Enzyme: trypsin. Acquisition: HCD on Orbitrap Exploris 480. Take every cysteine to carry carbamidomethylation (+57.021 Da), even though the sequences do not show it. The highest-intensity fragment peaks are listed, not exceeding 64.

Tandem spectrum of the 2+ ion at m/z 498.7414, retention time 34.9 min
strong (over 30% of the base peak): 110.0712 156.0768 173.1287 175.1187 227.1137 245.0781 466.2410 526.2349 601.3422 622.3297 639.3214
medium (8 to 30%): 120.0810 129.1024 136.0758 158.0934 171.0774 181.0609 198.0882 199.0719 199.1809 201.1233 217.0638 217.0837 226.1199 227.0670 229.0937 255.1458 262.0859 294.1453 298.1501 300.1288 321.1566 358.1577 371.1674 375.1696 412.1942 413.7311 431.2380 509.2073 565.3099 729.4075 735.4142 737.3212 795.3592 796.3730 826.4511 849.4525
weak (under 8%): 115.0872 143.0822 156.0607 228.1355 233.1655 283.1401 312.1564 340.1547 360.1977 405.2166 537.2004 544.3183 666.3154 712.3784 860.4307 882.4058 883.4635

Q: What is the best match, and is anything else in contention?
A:
* EDLLNNAAH: 99%

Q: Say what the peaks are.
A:
y1	156.0768
y2	227.1137
y3	298.1501
y4	412.1942
y5	526.2349
y6	639.3214
b2	245.0781
b3	358.1577
y4-NH3++	198.0882
y5-NH3	509.2073
b2-H2O	227.0670
b3-H2O	340.1547
a2	217.0837
int NNA	300.1288
int NNAA	371.1674
imm(H)	110.0712

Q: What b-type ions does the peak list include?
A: b2 and b3.

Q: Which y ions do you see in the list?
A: y1, y2, y3, y4, y5 and y6.